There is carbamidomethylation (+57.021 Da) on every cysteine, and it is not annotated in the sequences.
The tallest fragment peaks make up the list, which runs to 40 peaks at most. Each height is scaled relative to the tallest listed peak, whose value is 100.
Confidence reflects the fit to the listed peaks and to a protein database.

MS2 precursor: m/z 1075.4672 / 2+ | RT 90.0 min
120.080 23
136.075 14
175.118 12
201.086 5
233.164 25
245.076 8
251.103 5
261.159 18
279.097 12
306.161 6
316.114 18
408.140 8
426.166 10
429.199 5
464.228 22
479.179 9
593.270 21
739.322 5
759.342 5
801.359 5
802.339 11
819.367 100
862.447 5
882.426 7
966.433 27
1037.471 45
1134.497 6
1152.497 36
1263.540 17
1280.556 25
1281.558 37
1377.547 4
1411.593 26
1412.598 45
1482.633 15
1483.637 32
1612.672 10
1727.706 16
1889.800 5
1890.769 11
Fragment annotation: 175.118 y1 | 306.161 y2 | 464.228 y4 | 593.270 y5 | 819.367 y7 | 966.433 y8 | 1037.471 y9 | 1152.497 y10 | 1280.556 y11 | 1411.593 y12 | 1482.633 y13 | 261.159 b2 | 739.322 b6 | 801.359 y7-H2O | 802.339 y7-NH3 | 1263.540 y11-NH3 | 233.164 a2 | 201.086 internal EA | 245.076 internal DE | 251.103 internal YD-CO | 279.097 internal YD | 316.114 internal DEA | 408.140 internal YDE | 426.166 internal FYD | 479.179 internal YDEA | 120.080 immonium F | 136.075 immonium Y | 1281.558 y11 13C
Putative IDs:
1. LFYDEAMQDAFPEEGTMR 99%
Modified residues: none
Elemental formula: C94H136N22O32S2
Calculated monoisotopic mass: 2148.9132 Da
Precursor error: +3.1 ppm
Explained intensity: 79%
Cleavages seen: 12 of 17
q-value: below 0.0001
Species: Toxoplasma gondii
Neutral mass: 2148.920 Da
Order taken from the database: L1-F2, Y3-E5, P12-E13, G15-T16

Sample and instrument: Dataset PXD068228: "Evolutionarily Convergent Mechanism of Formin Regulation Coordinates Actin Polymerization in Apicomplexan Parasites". The material is from Toxoplasma gondii ME49. Conditions of this sample: strain: ME49; extract: in-gel tryptic digest. Peptides were produced with trypsin as the protease. Instrument: Orbitrap Eclipse.